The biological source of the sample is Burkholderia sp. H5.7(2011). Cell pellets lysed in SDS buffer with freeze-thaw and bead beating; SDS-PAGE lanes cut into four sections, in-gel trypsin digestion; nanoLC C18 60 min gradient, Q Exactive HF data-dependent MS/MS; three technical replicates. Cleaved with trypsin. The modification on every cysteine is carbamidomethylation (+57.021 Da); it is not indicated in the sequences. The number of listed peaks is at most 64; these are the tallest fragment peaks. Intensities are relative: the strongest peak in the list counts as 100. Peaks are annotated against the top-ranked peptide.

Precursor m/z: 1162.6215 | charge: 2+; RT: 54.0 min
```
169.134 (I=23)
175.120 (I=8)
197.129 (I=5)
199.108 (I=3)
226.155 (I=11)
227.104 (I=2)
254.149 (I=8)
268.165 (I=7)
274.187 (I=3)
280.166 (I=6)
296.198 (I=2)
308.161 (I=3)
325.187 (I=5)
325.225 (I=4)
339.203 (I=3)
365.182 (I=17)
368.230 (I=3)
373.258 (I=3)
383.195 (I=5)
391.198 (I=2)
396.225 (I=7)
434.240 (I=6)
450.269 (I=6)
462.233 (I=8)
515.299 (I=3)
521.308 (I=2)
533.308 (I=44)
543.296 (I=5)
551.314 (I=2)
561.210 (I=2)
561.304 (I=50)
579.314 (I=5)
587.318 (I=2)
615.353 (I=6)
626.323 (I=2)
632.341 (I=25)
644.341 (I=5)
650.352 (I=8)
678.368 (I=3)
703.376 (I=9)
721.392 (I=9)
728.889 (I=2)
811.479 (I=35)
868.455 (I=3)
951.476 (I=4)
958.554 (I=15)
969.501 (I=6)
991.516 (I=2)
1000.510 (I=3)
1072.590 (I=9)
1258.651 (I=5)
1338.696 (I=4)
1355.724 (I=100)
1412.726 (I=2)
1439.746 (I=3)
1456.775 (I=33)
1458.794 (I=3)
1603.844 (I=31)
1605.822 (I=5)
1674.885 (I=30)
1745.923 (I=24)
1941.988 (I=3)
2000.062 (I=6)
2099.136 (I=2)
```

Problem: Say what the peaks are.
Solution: {"175.120": "y1", "274.187": "y2", "373.258": "y3", "615.353": "y5", "811.479": "y7", "958.554": "y8", "1072.590": "y9", "1258.651": "y10", "1355.724": "y11", "678.368": "y11^2", "1456.775": "y12", "728.889": "y12^2", "1603.844": "y13", "1674.885": "y14", "1745.923": "y15", "227.104": "b2", "383.195": "b4", "579.314": "b6", "650.352": "b7", "721.392": "b8", "868.455": "b9", "969.501": "b10", "1338.696": "y11-17", "1439.746": "y12-17", "991.516": "y18-17^2", "308.161": "b3-18", "365.182": "b4-18", "462.233": "b5-18", "561.304": "b6-18", "632.341": "b7-18", "703.376": "b8-18", "199.108": "a2", "169.134": "internal-PV-28", "197.129": "internal-PV", "254.149": "internal-PVG", "268.165": "internal-PVA", "325.187": "internal-GPVA", "339.203": "internal-PVAA", "391.198": "internal-AAFT", "450.269": "internal-PVGPV", "521.308": "internal-PVGPVA", "587.318": "internal-PVAAFT"}

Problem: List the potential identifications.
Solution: EPVGPVAAFTPWNFPVNQVVR [0.99]